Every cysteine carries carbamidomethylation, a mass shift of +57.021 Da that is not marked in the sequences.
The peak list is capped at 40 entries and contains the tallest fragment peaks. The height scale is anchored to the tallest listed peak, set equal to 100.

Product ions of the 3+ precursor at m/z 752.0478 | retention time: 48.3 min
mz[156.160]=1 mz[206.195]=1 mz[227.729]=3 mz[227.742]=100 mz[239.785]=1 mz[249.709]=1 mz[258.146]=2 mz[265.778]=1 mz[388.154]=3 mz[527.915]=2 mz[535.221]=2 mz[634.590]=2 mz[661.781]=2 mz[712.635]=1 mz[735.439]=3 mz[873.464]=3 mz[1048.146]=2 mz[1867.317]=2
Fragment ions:
m/z 873.464: y9
m/z 388.154: b3 +[Acetyl]-MDV
m/z 535.221: b4 +F
m/z 258.146: y2-H2O
Assignment: [Acetyl]-MDVFMKGLSMAKEGVVAAAEK, 60%

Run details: Enzyme: trypsin. The technique used to fragment the peptides was HCD.